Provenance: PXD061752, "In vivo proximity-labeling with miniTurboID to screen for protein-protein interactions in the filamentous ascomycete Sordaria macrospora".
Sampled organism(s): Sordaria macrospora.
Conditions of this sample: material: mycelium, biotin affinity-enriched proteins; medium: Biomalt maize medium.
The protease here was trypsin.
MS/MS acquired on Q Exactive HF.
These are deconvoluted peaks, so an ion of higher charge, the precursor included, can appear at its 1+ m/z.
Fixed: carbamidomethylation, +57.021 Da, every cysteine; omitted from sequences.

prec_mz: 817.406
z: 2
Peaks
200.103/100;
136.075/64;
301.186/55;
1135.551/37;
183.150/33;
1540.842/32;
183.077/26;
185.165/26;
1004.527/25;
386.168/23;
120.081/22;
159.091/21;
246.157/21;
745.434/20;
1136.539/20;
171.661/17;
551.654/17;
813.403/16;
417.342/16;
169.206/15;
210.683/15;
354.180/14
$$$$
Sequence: AQADIMGSDLLCIAR [0.90]
Formula: C67H116N20O23S2 | Share of listed intensity explained: 40% | Bonds covered: 6 of 14 | Neutral mass: 1632.797 Da | Residues the ladder does not order: A1-Q2, A3-D4, G7-D9, L10-I13, A14-R15
Labelled peaks: 183.077: b2-NH3 | 200.103: b2 | 246.157: y2 | 386.168: b4 | 745.434: y6 | 1004.527: y9 | 1135.551: y10